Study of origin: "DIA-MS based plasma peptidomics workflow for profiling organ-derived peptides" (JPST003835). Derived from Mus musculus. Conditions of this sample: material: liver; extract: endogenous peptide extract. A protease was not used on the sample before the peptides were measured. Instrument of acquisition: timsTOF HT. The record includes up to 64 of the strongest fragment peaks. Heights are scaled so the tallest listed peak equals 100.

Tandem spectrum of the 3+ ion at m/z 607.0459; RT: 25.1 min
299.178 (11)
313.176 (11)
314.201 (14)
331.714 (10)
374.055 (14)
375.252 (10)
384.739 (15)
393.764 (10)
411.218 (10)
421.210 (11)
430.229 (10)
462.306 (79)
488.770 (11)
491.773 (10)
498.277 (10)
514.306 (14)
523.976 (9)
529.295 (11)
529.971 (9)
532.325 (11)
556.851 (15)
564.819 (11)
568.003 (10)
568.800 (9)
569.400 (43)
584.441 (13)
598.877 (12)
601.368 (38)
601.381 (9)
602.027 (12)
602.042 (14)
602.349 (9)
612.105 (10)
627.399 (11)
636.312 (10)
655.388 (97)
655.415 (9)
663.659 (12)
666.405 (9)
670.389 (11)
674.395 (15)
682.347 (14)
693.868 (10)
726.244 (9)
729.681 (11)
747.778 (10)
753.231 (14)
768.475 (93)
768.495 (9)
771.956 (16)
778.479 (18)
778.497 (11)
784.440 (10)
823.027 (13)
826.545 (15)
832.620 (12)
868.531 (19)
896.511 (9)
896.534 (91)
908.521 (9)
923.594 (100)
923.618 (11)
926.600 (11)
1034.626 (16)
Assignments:
y5	569.40
y7 +EK	826.55
y8 +P	923.59
y8 2+	462.31
b6	655.39
b7 +L	768.48
b7 2+	384.74
b8 +Q	896.53
b12 2+	674.40
y9-NH3	1034.63
b14-NH3 2+	771.96
a6	627.40
p-NH3 3+	601.37
Hits:
1. LSRQGLLQPEKPIVLK | 0.45
2. LSRQGILQPEKPIVLK | 0.45
Precursor neutral mass: 1818.116 Da